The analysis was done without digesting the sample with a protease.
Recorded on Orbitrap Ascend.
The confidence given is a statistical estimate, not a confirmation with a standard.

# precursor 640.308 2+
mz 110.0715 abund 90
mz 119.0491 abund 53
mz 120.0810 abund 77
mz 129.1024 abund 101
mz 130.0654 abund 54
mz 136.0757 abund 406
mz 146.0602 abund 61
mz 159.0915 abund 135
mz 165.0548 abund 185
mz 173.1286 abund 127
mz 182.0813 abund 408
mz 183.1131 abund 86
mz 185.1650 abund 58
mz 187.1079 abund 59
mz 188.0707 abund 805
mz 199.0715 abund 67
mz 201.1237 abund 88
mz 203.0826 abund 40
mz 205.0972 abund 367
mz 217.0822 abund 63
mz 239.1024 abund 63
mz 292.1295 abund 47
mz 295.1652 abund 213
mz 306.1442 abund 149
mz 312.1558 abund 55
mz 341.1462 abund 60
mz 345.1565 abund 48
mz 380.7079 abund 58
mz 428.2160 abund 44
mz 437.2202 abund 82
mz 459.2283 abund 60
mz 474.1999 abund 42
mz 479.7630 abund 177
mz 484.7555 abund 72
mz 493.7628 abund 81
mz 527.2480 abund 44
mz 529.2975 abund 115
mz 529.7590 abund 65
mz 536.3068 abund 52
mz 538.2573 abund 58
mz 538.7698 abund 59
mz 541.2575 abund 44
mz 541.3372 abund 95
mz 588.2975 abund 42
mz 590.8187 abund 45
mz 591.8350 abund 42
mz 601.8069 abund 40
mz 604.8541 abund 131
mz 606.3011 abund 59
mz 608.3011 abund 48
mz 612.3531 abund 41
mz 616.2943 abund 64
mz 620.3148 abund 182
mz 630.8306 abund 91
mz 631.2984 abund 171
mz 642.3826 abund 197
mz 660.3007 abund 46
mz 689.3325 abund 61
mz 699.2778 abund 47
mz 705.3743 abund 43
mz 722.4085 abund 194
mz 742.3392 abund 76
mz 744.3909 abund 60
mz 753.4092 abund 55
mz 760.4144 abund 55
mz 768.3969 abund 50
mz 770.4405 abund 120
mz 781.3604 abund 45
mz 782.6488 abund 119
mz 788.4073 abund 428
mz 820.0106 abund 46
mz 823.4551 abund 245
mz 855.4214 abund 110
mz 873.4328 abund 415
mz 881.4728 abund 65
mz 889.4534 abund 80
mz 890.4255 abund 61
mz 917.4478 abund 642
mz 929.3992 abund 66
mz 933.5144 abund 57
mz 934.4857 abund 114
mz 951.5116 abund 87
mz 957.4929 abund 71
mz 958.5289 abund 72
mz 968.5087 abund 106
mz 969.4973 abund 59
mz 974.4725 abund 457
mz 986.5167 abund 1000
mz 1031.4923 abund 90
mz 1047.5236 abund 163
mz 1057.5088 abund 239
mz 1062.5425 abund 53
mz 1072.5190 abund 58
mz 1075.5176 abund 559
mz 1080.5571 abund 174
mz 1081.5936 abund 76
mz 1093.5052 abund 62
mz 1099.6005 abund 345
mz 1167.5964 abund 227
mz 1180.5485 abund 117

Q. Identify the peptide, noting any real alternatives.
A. VSYRNPAEGTW
Assignment confidence: near certain, 99%

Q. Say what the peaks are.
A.
917.4478,b8
1075.5176,b10
974.4725,b9
788.4073,b7
136.0757,imm. Y
205.0972,y1
1057.5088,b10-H2O
620.3148,b5
631.2984,precursor-H2O++
1047.5236,a10
306.1442,y2
159.0915,imm. W
1180.5485,y10
889.4534,a8
1093.5052,y9
459.2283,b8++
187.1079,b2
538.2573,b10++
760.4144,a7
345.1565,y3-H2O
660.3007,y6
474.1999,y4-H2O
Further peaks fit a co-eluting peptide: ISEQTGKELLY, charge 2, m/z 640.84; its peaks: y1 182.0813, b2 201.1237, y2 295.1652, b6 616.2943, y6 722.4085, b7 744.3909, y7 823.4551, b8 873.4328, y8 951.5116, b9 986.5167, y9 1080.5571, b10 1099.6005, y10 1167.5964